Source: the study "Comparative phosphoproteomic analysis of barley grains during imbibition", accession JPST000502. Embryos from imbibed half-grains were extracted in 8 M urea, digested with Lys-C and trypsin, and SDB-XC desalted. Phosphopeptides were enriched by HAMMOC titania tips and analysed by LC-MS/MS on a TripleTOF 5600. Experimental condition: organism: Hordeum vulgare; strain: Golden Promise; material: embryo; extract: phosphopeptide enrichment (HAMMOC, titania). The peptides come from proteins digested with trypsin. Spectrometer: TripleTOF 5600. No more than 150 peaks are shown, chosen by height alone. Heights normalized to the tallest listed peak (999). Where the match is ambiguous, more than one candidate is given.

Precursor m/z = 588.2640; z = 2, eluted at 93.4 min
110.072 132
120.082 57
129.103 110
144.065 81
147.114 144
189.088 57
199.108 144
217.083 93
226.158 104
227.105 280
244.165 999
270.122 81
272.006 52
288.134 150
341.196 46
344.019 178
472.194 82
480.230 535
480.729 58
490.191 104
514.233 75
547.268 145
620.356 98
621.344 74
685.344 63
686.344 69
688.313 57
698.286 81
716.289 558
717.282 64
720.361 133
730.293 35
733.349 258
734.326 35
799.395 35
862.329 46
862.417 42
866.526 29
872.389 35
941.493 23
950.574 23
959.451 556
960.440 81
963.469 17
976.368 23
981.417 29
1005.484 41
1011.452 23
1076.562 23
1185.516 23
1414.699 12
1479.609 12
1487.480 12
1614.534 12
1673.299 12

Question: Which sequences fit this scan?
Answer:
* DTPEWTSDPK [very strong, 99%]

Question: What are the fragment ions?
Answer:
129.103 y1-H2O
147.114 y1
189.088 a2
199.108 int. TP
217.083 b2
244.165 y2
270.122 int. WT-H2O
288.134 int. WT
480.230 y8 2+
480.729 y8 2+ 13C
490.191 int. WTSD
514.233 int. TPEW
547.268 y5
716.289 int. PEWTSD
730.293 b6
733.349 y6
959.451 y8

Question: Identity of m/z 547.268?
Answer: m/z 547.268 is labelled y5, which refers to the last 5 residues (TSDPK), charge 1+.

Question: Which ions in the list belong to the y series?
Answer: y1, y2, y5, y6 and y8.